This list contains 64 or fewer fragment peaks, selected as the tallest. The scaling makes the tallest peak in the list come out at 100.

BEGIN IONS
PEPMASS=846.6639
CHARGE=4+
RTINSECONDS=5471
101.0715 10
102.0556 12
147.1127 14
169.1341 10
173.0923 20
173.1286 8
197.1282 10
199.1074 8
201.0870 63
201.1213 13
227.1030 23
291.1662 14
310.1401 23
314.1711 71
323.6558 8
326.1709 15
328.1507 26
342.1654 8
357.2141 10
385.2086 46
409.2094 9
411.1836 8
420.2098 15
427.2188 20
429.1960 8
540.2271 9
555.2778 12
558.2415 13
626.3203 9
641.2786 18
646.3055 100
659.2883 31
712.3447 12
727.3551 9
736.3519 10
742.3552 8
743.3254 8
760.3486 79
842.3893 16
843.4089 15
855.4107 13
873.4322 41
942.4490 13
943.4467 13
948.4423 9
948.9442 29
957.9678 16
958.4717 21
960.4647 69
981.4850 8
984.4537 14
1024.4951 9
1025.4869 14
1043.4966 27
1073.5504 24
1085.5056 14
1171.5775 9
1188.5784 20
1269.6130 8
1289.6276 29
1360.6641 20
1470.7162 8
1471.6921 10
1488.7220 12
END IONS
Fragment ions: [(147.1127, "y1"), (291.1662, "y3"), (420.2098, "y4"), (646.3055, "y6"), (323.6558, "y6 2+"), (760.3486, "y7"), (873.4322, "y8"), (960.4647, "y9"), (1073.5504, "y10"), (1188.5784, "y11"), (1289.6276, "y12"), (1360.6641, "y13"), (1488.7220, "y14"), (957.9678, "y18 2+"), (201.0870, "b2"), (314.1711, "b3"), (385.2086, "b4"), (712.3447, "b7"), (942.4490, "b9"), (1043.4966, "b10"), (743.3254, "y7-NH3"), (943.4467, "y9-NH3"), (1470.7162, "y14-H2O"), (1471.6921, "y14-NH3"), (736.3519, "y14-NH3 2+"), (1025.4869, "b10-H2O"), (173.0923, "a2"), (357.2141, "a4"), (169.1341, "PV-CO internal"), (197.1282, "PV internal"), (199.1074, "TP internal"), (227.1030, "PE internal"), (310.1401, "PET-H2O internal"), (326.1709, "PVE internal"), (328.1507, "PET internal"), (427.2188, "ETPV internal"), (429.1960, "PETT internal"), (555.2778, "PETVQ internal"), (558.2415, "PETTE internal"), (659.2883, "PETTET internal"), (101.0715, "imm Q"), (102.0556, "imm E"), (958.4717, "y18 2+ isotope")]
Peptide: AELAPETTETPVETPETVQATDLSLNPEEGSK (confidence 99%)
Chemical formula: C143H231N35O59 | Matched intensity: 81% | Backbone bonds with an ion: 19 of 31 | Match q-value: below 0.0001 | Observed mass: 3382.626 Da | Stretches of unproven order: A1-E2, P5-T7, T8-E9, P11-T14, P15-V18, P27-E28, G30-S31

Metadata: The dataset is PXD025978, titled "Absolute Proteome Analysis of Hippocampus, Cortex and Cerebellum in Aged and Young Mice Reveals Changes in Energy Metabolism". In terms of species, the sample is from Mus musculus. Conditions of this sample: strain: C57BL/10J; extract: SDS lysate, MED FASP LysC and trypsin digest. The digestion used trypsin. Setup: Q Exactive HF, HCD.